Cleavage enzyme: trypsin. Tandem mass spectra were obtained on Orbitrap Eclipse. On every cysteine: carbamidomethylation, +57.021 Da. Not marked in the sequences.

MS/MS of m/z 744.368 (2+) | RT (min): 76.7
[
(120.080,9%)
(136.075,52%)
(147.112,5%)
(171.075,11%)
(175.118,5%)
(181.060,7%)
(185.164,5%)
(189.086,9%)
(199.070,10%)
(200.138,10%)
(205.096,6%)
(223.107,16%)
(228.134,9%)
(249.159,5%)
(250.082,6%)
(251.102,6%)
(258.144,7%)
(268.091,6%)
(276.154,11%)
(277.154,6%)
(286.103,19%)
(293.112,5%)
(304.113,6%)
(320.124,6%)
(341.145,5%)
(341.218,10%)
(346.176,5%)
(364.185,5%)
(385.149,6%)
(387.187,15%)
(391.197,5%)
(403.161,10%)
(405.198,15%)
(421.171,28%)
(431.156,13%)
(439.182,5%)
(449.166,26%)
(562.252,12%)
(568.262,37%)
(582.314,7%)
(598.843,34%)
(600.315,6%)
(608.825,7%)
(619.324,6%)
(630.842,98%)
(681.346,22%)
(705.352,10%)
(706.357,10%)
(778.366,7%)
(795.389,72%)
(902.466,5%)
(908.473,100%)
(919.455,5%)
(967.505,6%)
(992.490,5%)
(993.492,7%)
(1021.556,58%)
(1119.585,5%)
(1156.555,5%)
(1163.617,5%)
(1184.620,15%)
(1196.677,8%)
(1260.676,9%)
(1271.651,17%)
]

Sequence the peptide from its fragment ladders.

The precursor at m/z 744.368, charge 2+, has a neutral mass of 1486.721 Da.

y ladder (C-terminus first), start = water + proton (19.018):
y1 147.112: +128.094 = K
y2 276.154: +129.042 = E
y3 405.198: +129.044 = E
y4 568.262: +163.064 = Y
y5 681.346: +113.084 = L/I
y6 795.389: +114.043 = N
y7 908.473: +113.084 = L/I
y8 1021.556: +113.083 = L/I
y9 1184.620: +163.064 = Y
y10 1271.651: +87.031 = S
From the last y ion up to MH+: 216.08 = a mass that would fit D + T, or E + S

These singly charged ions give only part of the sequence: [216.08]SYLLNLYEEK. Each L may be isoleucine.

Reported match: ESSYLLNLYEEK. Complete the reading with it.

The gap of 216.08 is ES, calculated 216.075.
Calculated mass 1486.719 Da; observed 1486.721 Da.

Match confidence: 99%
Fragment annotation:
immonium Y: 136.075
y1: 147.112
a2: 189.086
b2-H2O: 199.070
int(LN-CO): 200.138
int(SY-CO): 223.107
int(LN): 228.134
int(YL-CO): 249.159
int(SY): 251.102
y2-H2O: 258.144
y2: 276.154
int(YL): 277.154
b3-H2O: 286.103
int(YE): 293.112
b3: 304.113
int(LLN): 341.218
int(SYL-H2O): 346.176
int(SYL): 364.185
y3-H2O: 387.187
int(NLY): 391.197
y3: 405.198
b4-H2O: 449.166
b5-H2O: 562.252
y4: 568.262
y5: 681.346
y6-NH3: 778.366
y6: 795.389
b8-H2O: 902.466
y7: 908.473
y8: 1021.556
y9: 1184.620
y10: 1271.651